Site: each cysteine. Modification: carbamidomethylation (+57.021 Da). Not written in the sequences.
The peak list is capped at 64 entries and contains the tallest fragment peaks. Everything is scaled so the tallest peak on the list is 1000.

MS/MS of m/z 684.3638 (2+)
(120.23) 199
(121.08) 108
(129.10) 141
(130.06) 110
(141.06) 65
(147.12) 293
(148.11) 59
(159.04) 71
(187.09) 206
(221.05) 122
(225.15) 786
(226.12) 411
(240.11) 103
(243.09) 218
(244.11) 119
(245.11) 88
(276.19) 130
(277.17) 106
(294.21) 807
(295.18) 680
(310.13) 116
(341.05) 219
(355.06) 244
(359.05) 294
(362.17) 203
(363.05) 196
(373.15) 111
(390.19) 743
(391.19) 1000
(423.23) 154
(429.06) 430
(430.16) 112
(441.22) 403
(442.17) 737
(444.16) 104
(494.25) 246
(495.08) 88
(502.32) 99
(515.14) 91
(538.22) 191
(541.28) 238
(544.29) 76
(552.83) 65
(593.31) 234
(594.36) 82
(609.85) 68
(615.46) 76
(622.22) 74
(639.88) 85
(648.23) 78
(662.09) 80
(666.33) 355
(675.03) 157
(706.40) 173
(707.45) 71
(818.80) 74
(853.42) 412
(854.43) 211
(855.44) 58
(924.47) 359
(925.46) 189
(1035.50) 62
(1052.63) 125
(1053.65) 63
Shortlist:
- ADEQAFLVALYK: 0.99
Chemical formula: C64H98N14O19
Theoretical neutral mass: 1366.7133 Da
Intensity explained: 25%
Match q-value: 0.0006
Protein: AT-rich interactive domain-containing protein 5B (ARID5B, Q14865)
Location: 319-330
Organism: Homo sapiens
Assigned peaks:
- y1-H2O, 129.10
- y1, 147.12
- a2, 159.04
- b2, 187.09
- y2, 310.13
- y3, 423.23
- b4, 444.16
- y4, 494.25
- y4 M+1, 495.08
- b5, 515.14
- y5, 593.31
- y5 M+1, 594.36
- b6, 662.09
- y6, 706.40
- y6 M+1, 707.45
- y7, 853.42
- y7 M+1, 854.43
- y8, 924.47
- y8 M+1, 925.46
- y9-NH3, 1035.50
- y9, 1052.63
- y9 M+1, 1053.65

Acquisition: The material is from Homo sapiens. Sample conditions: treatment: Myc-Trap pull-down (bait ONECUT2-myc); extract: Myc-Trap immunoprecipitate, in-gel tryptic digest. Protease: trypsin. Mass spectrometer: Orbitrap Fusion Lumos. Fragment m/z values are accurate only to about 0.5.